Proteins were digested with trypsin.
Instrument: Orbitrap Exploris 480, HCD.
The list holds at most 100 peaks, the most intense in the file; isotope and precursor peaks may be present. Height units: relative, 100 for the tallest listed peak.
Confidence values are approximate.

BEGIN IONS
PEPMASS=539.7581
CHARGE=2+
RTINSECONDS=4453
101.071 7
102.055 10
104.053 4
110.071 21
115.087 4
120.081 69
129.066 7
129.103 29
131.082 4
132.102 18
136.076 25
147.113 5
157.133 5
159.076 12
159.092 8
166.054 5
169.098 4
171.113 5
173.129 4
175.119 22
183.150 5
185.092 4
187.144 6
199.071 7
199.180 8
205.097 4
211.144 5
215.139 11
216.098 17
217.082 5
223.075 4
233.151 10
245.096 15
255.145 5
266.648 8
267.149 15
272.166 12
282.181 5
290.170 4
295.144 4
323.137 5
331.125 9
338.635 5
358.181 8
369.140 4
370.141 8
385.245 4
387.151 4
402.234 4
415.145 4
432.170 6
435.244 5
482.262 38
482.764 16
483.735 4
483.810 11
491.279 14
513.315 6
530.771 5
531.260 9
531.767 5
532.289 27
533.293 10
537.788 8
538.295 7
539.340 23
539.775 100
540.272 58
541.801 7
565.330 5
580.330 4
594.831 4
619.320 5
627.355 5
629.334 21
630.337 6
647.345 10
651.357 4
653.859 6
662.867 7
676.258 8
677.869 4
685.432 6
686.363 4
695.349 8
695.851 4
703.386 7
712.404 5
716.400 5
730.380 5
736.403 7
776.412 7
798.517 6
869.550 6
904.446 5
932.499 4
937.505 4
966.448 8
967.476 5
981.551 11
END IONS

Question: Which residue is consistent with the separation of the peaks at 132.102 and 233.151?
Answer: gap=101.049; residue=threonine (T); residue mass=101.048

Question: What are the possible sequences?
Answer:
* TNDTPM[Oxidation]IGTL	95%

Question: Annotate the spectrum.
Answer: 104.053 imm. M; 132.102 y1; 199.071 b2-17; 215.139 y2-18; 216.098 b2; 233.151 y2; 290.170 y3; 331.125 b3; 358.181 int. PM[Oxidation]I; 385.245 y4-18; 415.145 b4-17; 432.170 b4; 629.334 y6-18; 630.337 y6-18 iso1; 647.345 y6; 676.258 b6; 730.380 y7-18

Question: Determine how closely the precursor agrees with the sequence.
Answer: That is an error of +0.4 ppm, since the calculated m/z is 539.7579.

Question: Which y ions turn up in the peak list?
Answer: y1, y2, y3 and y6.

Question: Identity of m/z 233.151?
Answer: The signal at m/z 233.151 corresponds to y2, namely the last 2 residues (TL), charge 1+.

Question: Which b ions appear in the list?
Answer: b2, b3, b4 and b6.